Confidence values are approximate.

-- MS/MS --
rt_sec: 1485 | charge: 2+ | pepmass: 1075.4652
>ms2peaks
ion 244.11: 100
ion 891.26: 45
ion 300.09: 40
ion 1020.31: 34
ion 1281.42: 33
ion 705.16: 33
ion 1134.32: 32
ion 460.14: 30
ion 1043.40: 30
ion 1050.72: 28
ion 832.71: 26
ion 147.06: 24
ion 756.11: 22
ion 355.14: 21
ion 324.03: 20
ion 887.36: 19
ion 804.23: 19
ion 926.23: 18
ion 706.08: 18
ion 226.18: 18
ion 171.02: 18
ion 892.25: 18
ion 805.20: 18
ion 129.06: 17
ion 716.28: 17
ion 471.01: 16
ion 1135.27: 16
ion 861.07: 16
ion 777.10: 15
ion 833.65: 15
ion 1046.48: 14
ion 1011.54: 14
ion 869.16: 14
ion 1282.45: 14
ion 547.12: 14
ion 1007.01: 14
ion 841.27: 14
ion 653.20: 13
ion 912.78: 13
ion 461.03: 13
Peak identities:
* 147.06 = y1 +K
* 244.11 = y2 +P
* 460.14 = y4 +SE
* 705.16 = y6 +NM
* 804.23 = y7 +V
* 891.26 = y8 +S
* 1020.31 = y9 +E
* 1134.32 = y10 +N
* 1281.42 = y11 +F
* 926.23 = y15^2+
* 171.02 = b2 +IG
* 300.09 = b3 +E
* 869.16 = b7
* 355.14 = y3-H2O
* 841.27 = a7
* 706.08 = y6 M+1
* 892.25 = y8 M+1
* 1135.27 = y10 M+1
* 1282.45 = y11 M+1
What it could be:
1. IGEYC[Carbamidomethyl]M[Oxidation]VFNESVNMSEPK - almost certain
Formula: C91H140N22O32S3
Intensity explained: 59%

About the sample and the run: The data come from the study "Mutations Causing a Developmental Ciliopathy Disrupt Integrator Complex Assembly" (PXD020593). The study's record names Drosophila melanogaster and Homo sapiens. Conditions of this sample: strain: S2. The proteins had been digested by trypsin. Tandem mass spectra were obtained on Orbitrap Fusion. The fragment scans are low resolution (about ±0.5 m/z).